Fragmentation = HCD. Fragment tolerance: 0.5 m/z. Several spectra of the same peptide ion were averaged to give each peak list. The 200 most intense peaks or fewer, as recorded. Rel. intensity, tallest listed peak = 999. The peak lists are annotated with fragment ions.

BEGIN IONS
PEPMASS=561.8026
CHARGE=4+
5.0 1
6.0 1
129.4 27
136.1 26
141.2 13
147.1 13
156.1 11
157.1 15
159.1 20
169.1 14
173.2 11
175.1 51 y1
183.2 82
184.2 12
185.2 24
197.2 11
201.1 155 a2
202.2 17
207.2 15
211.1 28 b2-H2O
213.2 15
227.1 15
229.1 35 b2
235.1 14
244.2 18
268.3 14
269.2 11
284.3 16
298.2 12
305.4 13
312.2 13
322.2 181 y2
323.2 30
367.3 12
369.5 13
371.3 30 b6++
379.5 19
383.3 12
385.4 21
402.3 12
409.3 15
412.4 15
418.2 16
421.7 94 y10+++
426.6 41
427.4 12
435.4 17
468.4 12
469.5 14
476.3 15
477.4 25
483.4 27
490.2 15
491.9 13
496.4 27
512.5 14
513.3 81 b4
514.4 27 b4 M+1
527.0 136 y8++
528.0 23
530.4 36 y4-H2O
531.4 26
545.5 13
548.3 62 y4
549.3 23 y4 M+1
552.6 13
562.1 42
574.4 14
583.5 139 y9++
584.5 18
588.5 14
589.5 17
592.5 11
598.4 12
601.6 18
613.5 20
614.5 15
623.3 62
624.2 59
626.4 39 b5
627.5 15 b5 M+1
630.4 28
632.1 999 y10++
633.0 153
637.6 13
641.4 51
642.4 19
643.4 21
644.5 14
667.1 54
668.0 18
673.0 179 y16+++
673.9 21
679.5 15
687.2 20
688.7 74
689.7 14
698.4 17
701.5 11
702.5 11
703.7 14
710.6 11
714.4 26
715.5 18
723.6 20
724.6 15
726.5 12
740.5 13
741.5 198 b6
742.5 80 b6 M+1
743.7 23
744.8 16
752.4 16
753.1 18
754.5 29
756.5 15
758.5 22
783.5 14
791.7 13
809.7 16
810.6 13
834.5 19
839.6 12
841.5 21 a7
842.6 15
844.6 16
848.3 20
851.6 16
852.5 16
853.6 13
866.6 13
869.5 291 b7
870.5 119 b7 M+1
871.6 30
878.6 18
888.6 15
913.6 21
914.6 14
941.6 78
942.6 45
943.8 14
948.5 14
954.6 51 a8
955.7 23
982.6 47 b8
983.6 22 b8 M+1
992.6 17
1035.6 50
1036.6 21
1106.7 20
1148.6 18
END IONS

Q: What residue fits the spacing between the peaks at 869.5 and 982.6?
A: A residue mass of 113.1, that of leucine or isoleucine (L/I), matches the observed gap of 113.1.

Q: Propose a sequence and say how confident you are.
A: DLQRLDQLPLSNFRPEFR
Est. probability: 99%

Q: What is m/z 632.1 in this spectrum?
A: m/z 632.1 = y10++; the last 10 residues (PLSNFRPEFR), charge 2+.

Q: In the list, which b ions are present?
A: b2, b4, b5, b6, b7 and b8.

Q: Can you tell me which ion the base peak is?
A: At m/z 632.1: y10++, corresponding to the last 10 residues (PLSNFRPEFR), charge 2+.